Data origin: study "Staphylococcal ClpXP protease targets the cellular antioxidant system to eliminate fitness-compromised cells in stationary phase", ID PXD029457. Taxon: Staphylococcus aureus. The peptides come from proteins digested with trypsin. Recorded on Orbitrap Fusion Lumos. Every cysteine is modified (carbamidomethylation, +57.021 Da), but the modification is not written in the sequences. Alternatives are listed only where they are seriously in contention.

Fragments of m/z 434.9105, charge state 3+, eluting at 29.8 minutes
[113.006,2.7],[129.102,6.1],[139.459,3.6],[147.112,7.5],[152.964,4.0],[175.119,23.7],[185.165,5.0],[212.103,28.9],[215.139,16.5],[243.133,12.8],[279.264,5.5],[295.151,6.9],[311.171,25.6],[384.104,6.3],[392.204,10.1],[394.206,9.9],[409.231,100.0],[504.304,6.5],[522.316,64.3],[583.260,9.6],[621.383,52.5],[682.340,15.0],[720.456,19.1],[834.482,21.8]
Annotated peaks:
175.119: y1 +R
409.231: y3 +PH
522.316: y4 +L
621.383: y5 +V
720.456: y6 +V
243.133: b2 +IE
682.340: b6
295.151: y2-NH3
392.204: y3-NH3
504.304: y4-H2O
215.139: a2
212.103: int. PN
311.171: int. PNV
Proposed peptide: IEEPNVVLPHR [99%]
Modifications: none
Calculated monoisotopic mass: 1301.7092 Da
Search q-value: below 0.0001
Protein's organism: Staphylococcus aureus
Neutral mass: 1301.710 Da